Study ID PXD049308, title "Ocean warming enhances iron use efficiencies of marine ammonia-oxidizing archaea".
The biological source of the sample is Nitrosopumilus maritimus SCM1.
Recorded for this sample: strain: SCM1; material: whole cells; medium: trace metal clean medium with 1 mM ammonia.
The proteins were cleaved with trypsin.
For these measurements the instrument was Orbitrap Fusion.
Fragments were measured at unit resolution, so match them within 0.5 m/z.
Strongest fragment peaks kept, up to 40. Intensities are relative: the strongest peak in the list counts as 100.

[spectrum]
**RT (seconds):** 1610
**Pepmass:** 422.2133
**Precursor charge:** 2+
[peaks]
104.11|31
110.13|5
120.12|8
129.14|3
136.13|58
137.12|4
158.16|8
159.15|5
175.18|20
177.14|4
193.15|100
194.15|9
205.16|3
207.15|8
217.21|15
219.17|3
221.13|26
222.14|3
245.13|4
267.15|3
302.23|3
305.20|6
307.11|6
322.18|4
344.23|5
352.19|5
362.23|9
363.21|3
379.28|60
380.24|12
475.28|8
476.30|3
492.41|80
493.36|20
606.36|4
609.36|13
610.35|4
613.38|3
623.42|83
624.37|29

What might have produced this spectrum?
GYMLGFR
Confidence in the match: 99%
Next best: n/a

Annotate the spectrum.
104.11 imm(M)
120.12 imm(F)
136.13 imm(Y)
158.16 y1-NH3
175.18 y1
193.15 a2
221.13 b2
305.20 y2-NH3
322.18 y2
352.19 b3
362.23 y3-NH3
379.28 y3
380.24 y3 isotope
475.28 y4-NH3
476.30 y4-NH3 isotope
492.41 y4
493.36 y4 isotope
606.36 y5-NH3
623.42 y5
624.37 y5 isotope